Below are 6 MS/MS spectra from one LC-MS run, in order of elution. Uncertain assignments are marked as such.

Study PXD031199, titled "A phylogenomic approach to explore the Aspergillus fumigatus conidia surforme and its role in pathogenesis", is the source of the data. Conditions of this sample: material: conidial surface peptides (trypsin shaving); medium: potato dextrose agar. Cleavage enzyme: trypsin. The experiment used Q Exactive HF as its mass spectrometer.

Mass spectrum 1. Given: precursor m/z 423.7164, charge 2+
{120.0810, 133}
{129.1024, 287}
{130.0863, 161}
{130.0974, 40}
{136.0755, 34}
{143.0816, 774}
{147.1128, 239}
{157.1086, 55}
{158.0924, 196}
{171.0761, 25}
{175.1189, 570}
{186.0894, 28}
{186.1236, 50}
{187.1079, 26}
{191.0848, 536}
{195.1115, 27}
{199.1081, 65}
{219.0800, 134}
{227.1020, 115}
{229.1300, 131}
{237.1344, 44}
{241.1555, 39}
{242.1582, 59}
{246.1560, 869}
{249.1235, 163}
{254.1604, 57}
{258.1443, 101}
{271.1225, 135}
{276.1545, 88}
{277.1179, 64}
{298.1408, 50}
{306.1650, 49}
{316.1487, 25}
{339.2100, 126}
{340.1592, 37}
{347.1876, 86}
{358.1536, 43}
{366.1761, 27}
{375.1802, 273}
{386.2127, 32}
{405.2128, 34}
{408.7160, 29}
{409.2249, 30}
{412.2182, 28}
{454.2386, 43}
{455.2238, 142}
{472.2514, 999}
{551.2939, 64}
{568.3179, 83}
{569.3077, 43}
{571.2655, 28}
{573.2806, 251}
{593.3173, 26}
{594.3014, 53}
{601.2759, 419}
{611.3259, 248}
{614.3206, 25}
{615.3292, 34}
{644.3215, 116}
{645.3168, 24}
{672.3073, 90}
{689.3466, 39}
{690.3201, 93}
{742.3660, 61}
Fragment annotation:
175.1189  y1 +R
246.1560  y2 +A
472.2514  y4 +PE
219.0800  b2 +SM
375.1802  b3 +R
601.2759  b5 +PE
672.3073  b6 +A
157.1086  y1-H2O
158.0924  y1-NH3
229.1300  y2-NH3
454.2386  y4-H2O
455.2238  y4-NH3
611.3259  y5-NH3
306.1650  y5-NH3^2+
742.3660  y6-NH3
358.1536  b3-NH3
191.0848  a2
347.1876  a3
573.2806  a5
644.3215  a6
199.1081  int PE-CO
227.1020  int PE
254.1604  int RP
298.1408  int PEA
What it could be:
  SMRPEAR | 90%
Calculated mass: 845.4178 Da
Precursor neutral mass: 845.418 Da
Order taken from the database: S1-M2, P4-E5

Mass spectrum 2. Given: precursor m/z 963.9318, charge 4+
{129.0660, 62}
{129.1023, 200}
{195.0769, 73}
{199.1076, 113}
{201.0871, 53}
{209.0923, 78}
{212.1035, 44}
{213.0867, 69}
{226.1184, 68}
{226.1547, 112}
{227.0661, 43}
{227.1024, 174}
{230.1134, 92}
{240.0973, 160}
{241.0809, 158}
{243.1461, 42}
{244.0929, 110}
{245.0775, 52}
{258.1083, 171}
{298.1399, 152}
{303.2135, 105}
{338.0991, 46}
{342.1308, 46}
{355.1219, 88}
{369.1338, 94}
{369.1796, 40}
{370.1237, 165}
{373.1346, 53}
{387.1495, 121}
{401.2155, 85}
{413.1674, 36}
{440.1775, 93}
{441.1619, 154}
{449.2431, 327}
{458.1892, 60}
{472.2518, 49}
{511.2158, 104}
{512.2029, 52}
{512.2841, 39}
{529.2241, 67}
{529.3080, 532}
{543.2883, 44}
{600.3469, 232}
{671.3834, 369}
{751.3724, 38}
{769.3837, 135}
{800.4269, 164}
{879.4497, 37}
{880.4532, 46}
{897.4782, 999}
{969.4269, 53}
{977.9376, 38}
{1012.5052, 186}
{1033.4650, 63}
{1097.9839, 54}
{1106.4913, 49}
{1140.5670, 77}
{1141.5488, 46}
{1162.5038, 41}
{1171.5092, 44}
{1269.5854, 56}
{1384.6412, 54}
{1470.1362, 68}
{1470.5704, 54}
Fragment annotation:
879.4497  y7
244.0929  b2 +QD
373.1346  b3 +E
227.0661  b2-NH3
355.1219  b3-H2O
880.4532  y7 M+1
What it could be:
  QDETDDYWRQYGTFEHPEDERFAGEM(ox)FPLAR isolated at M+1 | 40%
Precursor neutral mass: 3851.698 Da (M+1 peak)

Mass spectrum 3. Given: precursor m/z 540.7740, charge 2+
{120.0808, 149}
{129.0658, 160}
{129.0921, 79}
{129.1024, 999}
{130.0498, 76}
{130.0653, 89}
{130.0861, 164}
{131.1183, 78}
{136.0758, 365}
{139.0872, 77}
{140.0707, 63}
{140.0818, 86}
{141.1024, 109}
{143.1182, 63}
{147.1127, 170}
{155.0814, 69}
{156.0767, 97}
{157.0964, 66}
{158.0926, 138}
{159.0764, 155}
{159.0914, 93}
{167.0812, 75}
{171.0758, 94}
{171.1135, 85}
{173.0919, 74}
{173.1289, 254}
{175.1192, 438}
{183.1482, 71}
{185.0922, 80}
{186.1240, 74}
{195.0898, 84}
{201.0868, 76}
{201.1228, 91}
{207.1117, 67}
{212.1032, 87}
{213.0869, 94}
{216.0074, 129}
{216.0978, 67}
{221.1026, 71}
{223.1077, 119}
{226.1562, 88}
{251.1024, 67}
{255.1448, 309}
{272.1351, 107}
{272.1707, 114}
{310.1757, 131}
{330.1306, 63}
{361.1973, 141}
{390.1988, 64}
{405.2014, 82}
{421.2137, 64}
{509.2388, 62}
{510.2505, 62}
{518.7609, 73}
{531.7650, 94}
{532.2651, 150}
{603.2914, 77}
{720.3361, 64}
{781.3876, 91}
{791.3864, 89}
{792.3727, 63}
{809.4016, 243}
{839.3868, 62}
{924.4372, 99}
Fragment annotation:
175.1192  y1 +R
272.1707  y2 +P
809.4016  y7
924.4372  y8 +D
272.1351  b2 +RD
158.0926  y1-NH3
255.1448  y2-NH3
603.2914  b5-H2O
531.7650  prec-H2O^2+
532.2651  prec-NH3^2+
120.0808  Imm-F
What it could be:
  RDTFTTSPR | 98%
Calculated mass: 1079.5360 Da
Precursor neutral mass: 1079.533 Da
Order taken from the database: T3-S7

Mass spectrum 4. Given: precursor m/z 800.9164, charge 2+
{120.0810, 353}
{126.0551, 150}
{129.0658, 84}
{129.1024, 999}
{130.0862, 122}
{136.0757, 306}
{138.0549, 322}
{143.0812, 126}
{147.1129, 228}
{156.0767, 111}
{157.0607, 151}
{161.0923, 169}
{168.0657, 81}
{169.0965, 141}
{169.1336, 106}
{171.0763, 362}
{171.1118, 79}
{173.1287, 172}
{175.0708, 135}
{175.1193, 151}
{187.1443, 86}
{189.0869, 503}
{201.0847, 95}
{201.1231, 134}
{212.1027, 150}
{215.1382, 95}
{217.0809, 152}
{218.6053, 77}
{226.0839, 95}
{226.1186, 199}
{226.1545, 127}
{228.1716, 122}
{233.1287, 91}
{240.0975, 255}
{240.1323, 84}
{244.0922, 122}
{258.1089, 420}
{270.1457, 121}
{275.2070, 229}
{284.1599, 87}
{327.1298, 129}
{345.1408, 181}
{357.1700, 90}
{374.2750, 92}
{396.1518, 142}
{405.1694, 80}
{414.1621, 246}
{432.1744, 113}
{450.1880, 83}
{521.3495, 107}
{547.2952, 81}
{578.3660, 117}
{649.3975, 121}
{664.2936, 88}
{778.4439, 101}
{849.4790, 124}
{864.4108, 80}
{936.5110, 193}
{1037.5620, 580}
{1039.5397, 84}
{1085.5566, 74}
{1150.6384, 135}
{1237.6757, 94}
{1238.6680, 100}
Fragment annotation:
147.1129  y1 +K
275.2070  y2 +K
374.2750  y3 +V
521.3495  y4 +F
578.3660  y5 +G
649.3975  y6 +A
778.4439  y7 +E
849.4790  y8 +A
936.5110  y9 +S
1037.5620  y10 +T
1150.6384  y11 +I
1237.6757  y12 +S
189.0869  b2 +ST
450.1880  b5 +SSS
129.1024  y1-H2O
130.0862  y1-NH3
171.0763  b2-H2O
258.1089  b3-H2O
345.1408  b4-H2O
432.1744  b5-H2O
161.0923  a2
129.0658  int AG
157.0607  int SS-H2O
173.1287  int SI-CO
175.0708  int SS
187.1443  int IT-CO
201.0847  int AE
201.1231  int SI
215.1382  int IT
228.1716  int VK
120.0810  Imm-F
What it could be:
  STSSSITSAEAGFVKK isolated at M+1 | 99%
Calculated mass: 1598.8152 Da
Precursor neutral mass: 1599.818 Da (M+1 peak)
Order taken from the database: S1-T2

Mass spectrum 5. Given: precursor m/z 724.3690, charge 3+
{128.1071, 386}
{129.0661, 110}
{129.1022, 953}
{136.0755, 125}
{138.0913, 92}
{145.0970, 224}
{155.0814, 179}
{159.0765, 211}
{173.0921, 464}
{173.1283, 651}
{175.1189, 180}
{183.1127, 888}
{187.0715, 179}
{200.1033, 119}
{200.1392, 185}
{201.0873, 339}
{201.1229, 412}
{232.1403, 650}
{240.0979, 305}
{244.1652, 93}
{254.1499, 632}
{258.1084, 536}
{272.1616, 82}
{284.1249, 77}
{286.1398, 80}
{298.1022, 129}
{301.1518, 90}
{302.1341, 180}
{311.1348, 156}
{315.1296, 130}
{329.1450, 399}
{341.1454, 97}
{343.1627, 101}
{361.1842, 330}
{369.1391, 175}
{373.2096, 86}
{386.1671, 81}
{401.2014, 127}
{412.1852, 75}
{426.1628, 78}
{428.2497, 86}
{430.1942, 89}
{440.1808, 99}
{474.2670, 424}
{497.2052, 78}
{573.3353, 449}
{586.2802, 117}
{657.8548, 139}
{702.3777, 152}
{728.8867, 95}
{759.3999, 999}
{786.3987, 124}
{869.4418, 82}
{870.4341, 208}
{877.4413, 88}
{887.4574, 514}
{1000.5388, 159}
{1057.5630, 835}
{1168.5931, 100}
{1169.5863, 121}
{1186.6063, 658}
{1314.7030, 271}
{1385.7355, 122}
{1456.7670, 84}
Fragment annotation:
175.1189  y1 +R
232.1403  y2 +G
361.1842  y3 +E
474.2670  y4 +I
573.3353  y5 +V
702.3777  y6 +E
759.3999  y7 +G
887.4574  y8 +Q
1000.5388  y9 +L
1057.5630  y10 +G
1186.6063  y11 +E
1314.7030  y12 +K
657.8548  y12^2+
1385.7355  y13 +A
1456.7670  y14 +A
728.8867  y14^2+
786.3987  y15^2+ +D
201.1229  b2 +VT
272.1616  b3 +A
401.2014  b4 +E
586.2802  b12^2+
869.4418  y8-H2O
870.4341  y8-NH3
1168.5931  y11-H2O
1169.5863  y11-NH3
877.4413  y17-NH3^2+
183.1127  b2-H2O
254.1499  b3-H2O
173.1283  a2
244.1652  a3
373.2096  a4
145.0970  int TA-CO
155.0814  int TA-H2O
159.0765  int AD-CO
173.0921  int TA
187.0715  int AD
200.1033  int QA
200.1392  int AK
201.0873  int AE
240.0979  int EQ-H2O
258.1084  int EQ
284.1249  int TAE-H2O
286.1398  int GEV
302.1341  int TAE
311.1348  int AEQ-H2O
315.1296  int QAD
329.1450  int AEQ
386.1671  int QADA
428.2497  int KEGL
430.1942  int TAEQ
What it could be:
  VTAEQADAAKEGLQGEVIEGR | 99%
Calculated mass: 2170.0866 Da
Precursor neutral mass: 2170.085 Da
Order taken from the database: V1-T2, Q5-A6

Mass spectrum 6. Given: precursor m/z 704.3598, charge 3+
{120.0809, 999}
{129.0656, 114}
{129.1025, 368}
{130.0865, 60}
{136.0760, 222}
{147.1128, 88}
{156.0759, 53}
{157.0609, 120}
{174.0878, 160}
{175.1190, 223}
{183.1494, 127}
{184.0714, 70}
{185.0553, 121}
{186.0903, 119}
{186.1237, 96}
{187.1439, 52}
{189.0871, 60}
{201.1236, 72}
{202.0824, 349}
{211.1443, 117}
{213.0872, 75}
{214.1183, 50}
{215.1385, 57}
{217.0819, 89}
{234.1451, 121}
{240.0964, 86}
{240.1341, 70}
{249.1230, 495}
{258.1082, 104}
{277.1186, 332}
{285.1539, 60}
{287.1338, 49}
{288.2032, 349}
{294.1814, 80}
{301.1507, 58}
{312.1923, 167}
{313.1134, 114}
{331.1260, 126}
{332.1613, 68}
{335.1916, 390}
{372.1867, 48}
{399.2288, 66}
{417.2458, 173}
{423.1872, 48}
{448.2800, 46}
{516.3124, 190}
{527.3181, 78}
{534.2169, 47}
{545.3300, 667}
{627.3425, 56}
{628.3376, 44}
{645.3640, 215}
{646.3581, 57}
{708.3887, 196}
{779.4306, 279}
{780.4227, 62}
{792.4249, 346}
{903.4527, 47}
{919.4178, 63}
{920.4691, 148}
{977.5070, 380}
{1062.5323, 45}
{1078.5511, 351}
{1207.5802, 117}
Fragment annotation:
147.1128  y1 +K
234.1451  y2 +S
335.1916  y3 +T
448.2800  y4 +I
545.3300  y5 +P
708.3887  y6 +Y
779.4306  y7 +A
277.1186  b2 +FE
534.2169  b4 +EQ
919.4178  b7 +KEQ
129.1025  y1-H2O
130.0865  y1-NH3
527.3181  y5-H2O
780.4227  y14-H2O^2+
249.1230  a2
174.0878  int SN-CO
183.1494  int PI-CO
184.0714  int SN-H2O
186.1237  int NV-CO
187.1439  int IT-CO
189.0871  int TS
201.1236  int LS
202.0824  int SN
211.1443  int PI
214.1183  int NV
215.1385  int IT
240.0964  int EQ-H2O
258.1082  int EQ
285.1539  int NVA
294.1814  int PIT-H2O
301.1507  int SNV
312.1923  int PIT
332.1613  int AYP
372.1867  int SNVA
120.0809  Imm-F
136.0760  Imm-Y
What it could be:
  FEEQKEQLSNVAYPITSK | 99%
Calculated mass: 2110.0582 Da
Precursor neutral mass: 2110.058 Da
Order taken from the database: F1-E2, E3-Q4, K5-Q7, L8-V11